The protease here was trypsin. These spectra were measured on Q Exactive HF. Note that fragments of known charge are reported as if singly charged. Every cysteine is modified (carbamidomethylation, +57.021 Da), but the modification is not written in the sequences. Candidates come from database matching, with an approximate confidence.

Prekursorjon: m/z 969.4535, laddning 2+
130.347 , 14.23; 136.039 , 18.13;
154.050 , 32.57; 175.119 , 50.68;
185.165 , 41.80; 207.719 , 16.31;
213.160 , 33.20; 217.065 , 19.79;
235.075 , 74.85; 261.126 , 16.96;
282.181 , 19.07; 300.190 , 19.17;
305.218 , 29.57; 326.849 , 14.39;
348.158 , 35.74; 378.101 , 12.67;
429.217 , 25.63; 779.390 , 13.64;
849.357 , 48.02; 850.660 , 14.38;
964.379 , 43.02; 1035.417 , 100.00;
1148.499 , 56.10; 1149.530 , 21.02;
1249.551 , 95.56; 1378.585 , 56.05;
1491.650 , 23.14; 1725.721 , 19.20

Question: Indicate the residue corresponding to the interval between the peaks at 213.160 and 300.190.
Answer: Observed difference: 87.030. Matching residue: serine (S). Residue mass: 87.032.

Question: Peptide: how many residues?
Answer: Peptide length = 17 residues.

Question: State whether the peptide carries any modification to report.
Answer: Yes, the peptide has oxidation on M4.

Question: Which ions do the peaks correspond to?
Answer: 175.12: y1, 849.36: y7, 964.38: y8, 1035.42: y9, 1148.50: y10, 1249.55: y11, 1378.59: y12, 1491.65: y13, 1725.72: y15, 213.16: b2, 300.19: b3, 282.18: b3-H2O, 429.22: b4-H2O, 185.17: a2, 217.07: int. SM[Oxidation]-H2O, 235.08: int. SM[Oxidation], 261.13: int. M[Oxidation]L, 348.16: int. LSM[Oxidation]

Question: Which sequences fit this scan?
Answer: VLSM[Oxidation]LETLADSEEEAER
Assignment confidence: 0.99

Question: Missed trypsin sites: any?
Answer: There are none.

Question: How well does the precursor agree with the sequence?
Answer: Using the theoretical m/z of 969.4541, one obtains an error of -0.6 ppm.

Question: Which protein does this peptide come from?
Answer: Chaperone protein HtpG (htpG, Q0K8D7), residues 361 to 377.